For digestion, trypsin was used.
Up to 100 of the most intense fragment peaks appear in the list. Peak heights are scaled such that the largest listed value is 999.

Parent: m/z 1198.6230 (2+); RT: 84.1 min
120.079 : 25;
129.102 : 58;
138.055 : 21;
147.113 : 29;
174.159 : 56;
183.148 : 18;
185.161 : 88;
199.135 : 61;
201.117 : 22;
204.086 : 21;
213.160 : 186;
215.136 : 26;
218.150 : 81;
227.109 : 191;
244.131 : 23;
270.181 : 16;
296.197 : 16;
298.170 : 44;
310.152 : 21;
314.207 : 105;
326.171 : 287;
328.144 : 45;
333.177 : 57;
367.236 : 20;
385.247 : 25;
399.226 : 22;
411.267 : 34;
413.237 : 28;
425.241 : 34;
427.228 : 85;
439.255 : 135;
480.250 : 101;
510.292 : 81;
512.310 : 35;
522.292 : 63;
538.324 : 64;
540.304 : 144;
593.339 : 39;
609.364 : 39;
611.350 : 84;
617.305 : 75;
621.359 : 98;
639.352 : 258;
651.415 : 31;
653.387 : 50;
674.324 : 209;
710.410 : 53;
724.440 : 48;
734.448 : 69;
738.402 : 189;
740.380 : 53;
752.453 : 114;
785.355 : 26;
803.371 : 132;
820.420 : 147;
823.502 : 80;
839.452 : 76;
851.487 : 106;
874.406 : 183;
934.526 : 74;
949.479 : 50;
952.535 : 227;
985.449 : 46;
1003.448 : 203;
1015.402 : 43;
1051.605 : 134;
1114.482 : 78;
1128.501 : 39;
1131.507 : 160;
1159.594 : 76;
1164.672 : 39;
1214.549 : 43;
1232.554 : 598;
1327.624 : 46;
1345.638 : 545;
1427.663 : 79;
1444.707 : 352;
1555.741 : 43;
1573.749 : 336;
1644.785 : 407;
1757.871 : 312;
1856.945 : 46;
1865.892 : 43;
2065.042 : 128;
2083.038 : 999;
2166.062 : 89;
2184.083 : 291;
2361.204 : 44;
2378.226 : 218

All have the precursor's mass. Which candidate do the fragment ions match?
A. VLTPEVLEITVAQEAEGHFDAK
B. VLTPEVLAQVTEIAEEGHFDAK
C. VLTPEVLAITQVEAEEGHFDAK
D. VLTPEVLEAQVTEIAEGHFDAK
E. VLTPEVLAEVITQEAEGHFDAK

VLTPEVLAEVITQEAEGHFDAK, choice E. A count of matched b and y ions gives 20 for A, 20 for B, 20 for C, 20 for D and 25 for E.

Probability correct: 99%
Fragment annotation: y19 at 2083.038; y11 at 1232.554; y12 at 1345.638; y15 at 1644.785; y13 at 1444.707; y14 at 1573.749; y16 at 1757.871; y20 at 2184.083; int PEV at 326.171; b9 at 952.535; y6 at 674.324; y9 at 1003.448; b2 at 213.160; y8 at 874.406; y10 at 1131.507; b5 at 540.304; int PEVL at 439.255; b10 at 1051.605; y7 at 803.371; y19-H2O at 2065.042; b7 at 752.453; b3 at 314.207; y4 at 480.250; b6-H2O at 621.359; y20-H2O at 2166.062; int PEVLA at 510.292; y2 at 218.150; y10-NH3 at 1114.482; y5 at 617.305; b9-H2O at 934.526; b7-H2O at 734.448; b5-H2O at 522.292; y1-H2O at 129.102; y3 at 333.177; y12-H2O at 1327.624; y17 at 1856.945; y14-H2O at 1555.741; y11-H2O at 1214.549; a5 at 512.310; y1 at 147.113; int EVLA at 413.237; y7-H2O at 785.355; imm. F at 120.079; b3-H2O at 296.197